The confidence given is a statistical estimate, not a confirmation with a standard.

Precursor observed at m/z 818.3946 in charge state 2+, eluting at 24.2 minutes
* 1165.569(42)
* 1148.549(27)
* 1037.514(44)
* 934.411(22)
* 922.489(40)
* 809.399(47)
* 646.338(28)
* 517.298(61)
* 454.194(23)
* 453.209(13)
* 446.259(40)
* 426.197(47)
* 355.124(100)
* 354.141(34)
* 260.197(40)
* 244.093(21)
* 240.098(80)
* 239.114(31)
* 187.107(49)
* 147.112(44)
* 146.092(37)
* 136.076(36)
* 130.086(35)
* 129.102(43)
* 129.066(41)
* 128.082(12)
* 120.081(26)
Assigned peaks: {"b3-NH3": 355.124, "b2-NH3": 240.098, "y5": 517.298, "y7": 809.399, "y9": 1037.514, "y1": 147.112, "y1-H2O": 129.102, "y10": 1165.569, "internal AG": 129.066, "y8": 922.489, "y2": 260.197, "y4": 446.259, "immonium Y": 136.076, "y1-NH3": 130.086, "b3-H2O": 354.141, "b2-H2O": 239.114, "y6": 646.338, "y10-NH3": 1148.549, "b4-NH3": 454.194, "internal QD": 244.093, "b4-H2O": 453.209}
Plausible peptides: {"QQDVQDLYEAGELK": 0.99}
Calculated monoisotopic mass: 1634.7788 Da; Error: -2.5 ppm; Bonds covered: 9 of 13; Organism: Homo sapiens; Neutral mass: 1634.775 Da

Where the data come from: The sample was taken from Homo sapiens. Quantitative label-free proteomics of neutrophil extracellular trap (NET) proteins released by ultra-pure neutrophils stimulated with PMA (NOX2-dependent) or the calcium ionophore A23187 (NOX2-independent) for 4 h. These runs hold NETs from three healthy donors, each stimulated with both agonists; the wider study also compares rheumatoid arthritis and lupus neutrophils. Enzyme: trypsin. Instrument for these spectra: Q Exactive.